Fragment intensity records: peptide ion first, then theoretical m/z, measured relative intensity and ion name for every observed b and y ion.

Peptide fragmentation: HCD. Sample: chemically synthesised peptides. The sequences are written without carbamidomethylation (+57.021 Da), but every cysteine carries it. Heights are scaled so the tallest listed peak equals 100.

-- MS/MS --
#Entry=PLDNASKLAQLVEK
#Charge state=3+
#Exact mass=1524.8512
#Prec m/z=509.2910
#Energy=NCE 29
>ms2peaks
    (147.113, 21) [y1]
    (211.144, 17) [b2]
    (276.155, 17) [y2]
    (326.171, 12) [b3]
    (375.224, 9) [y3]
    (400.747, 3) [y7++]
    (420.235, 6) [b8++]
    (440.214, 7) [b4]
    (455.753, 3) [b9++]
    (464.795, 6) [y8++]
    (488.308, 9) [y4]
    (508.311, 5) [y9++]
    (511.251, 13) [b5]
    (519.783, 5) [b10++]
    (543.830, 8) [y10++]
    (576.325, 12) [b11++]
    (598.283, 10) [b6]
    (600.851, 20) [y11++]
    (616.366, 11) [y5]
    (625.859, 2) [b12++]
    (658.364, 100) [y12++]
    (687.404, 46) [y6]
    (714.906, 89) [y13++]
    (726.378, 10) [b7]
    (800.488, 37) [y7]
    (910.499, 2) [b9]
    (928.583, 7) [y8]
    (1015.615, 10) [y9]
    (1038.558, 2) [b10]
    (1086.652, 2) [y10]

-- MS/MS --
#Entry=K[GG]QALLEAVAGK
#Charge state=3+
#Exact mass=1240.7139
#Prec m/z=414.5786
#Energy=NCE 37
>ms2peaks
    (147.113, 49) [y1]
    (204.134, 73) [y2]
    (275.171, 100) [y3]
    (371.204, 24) [b2]
    (374.240, 28) [y4]
    (399.229, 3) [b6++]
    (442.241, 58) [b3]
    (445.277, 41) [y5]
    (484.282, 6) [b8++]
    (555.325, 42) [b4]
    (574.320, 31) [y6]
    (668.409, 9) [b5]
    (687.404, 13) [y7]
    (797.452, 4) [b6]
    (868.489, 4) [b7]

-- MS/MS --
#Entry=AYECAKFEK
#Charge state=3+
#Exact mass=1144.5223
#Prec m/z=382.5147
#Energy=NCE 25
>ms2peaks
    (147.113, 20) [y1]
    (235.108, 12) [b2]
    (276.155, 6) [y2]
    (311.682, 1) [y5++]
    (391.697, 23) [y6++]
    (423.224, 17) [y3]
    (456.218, 70) [y7++]
    (524.181, 1) [b4]
    (537.750, 100) [y8++]
    (551.319, 12) [y4]
    (622.356, 25) [y5]
    (782.387, 39) [y6]
    (911.429, 10) [y7]